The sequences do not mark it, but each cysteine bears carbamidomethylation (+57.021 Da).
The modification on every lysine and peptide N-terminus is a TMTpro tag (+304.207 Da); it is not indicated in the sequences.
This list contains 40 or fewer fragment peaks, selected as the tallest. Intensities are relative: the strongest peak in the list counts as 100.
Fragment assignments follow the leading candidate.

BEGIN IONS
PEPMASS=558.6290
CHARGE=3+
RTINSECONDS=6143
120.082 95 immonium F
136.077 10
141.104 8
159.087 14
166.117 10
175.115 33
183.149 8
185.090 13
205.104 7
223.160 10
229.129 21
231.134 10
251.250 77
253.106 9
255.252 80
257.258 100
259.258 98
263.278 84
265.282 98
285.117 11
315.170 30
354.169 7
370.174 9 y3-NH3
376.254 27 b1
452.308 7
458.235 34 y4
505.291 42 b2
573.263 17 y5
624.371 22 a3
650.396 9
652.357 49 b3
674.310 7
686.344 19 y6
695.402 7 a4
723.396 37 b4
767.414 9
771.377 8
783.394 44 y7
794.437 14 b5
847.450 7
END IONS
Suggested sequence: AEFAAPPLDAPDR [0.99]
Molecular formula: C69[13C]7H117N17[15N]2O23
Calculated monoisotopic mass: 1672.8745 Da
Error: -5.6 ppm
Intensity explained: 35%
Bonds covered: 9 of 12
Protein match: Exosome complex component RRP43 (Exosc8, A0A9J7F922)
Residues: 64-76
Protein's organism: Cricetulus griseus
Neutral mass: 1672.865 Da

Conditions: Organism of origin: Cricetulus griseus. The sample: run type: fraction series; strain: CHO-K1 GS; material: cells; extract: tryptic peptides, high pH reversed-phase fraction; fraction: fraction 2. Digested with trypsin. The instrument in this experiment was timsTOF Pro.